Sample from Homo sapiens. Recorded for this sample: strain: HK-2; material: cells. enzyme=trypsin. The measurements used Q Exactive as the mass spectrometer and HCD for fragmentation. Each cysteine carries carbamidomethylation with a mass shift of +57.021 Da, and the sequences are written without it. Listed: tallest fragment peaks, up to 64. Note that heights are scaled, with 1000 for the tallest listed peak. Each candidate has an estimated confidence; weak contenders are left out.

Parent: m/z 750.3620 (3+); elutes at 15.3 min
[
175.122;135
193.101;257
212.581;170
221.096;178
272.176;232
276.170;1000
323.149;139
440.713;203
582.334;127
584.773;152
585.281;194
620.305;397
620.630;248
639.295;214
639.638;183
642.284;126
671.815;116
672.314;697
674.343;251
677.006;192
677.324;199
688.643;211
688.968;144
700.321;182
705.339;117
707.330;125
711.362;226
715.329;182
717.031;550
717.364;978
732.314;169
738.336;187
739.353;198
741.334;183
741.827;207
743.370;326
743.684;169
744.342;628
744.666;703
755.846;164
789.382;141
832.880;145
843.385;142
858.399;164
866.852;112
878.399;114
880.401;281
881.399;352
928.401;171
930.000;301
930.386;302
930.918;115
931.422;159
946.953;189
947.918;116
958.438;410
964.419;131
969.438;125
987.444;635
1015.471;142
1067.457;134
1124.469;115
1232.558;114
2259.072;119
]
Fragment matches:
175.122 → y1
276.170 → y2
585.281 → y5
672.314 → y6
880.401 → y8
440.713 → y8(2+)
671.815 → y12(2+)
700.321 → y13(2+)
881.399 → y16(2+)
958.438 → y18(2+)
221.096 → b2
789.382 → b15(2+)
832.880 → b16(2+)
987.444 → b19(2+)
755.846 → y14-17(2+)
193.101 → a2
744.342 → precursor-18(3+)
744.666 → precursor-17(3+)
323.149 → int(HQG)
Best match: GYLGPPHQGPPMHHASGHDTR
Certainty: 99%
Close rivals: none found
Modifications: none
Molecular formula: C97H141N33O28S
Calculated monoisotopic mass: 2248.0345 Da
Precursor mass error: +13.2 ppm
Share of listed intensity explained: 42%
Bond coverage: 10 of 20
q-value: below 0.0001
Protein: Cleavage stimulation factor subunit 2 tau variant (CSTF2T, Q9H0L4)
Location: 353-373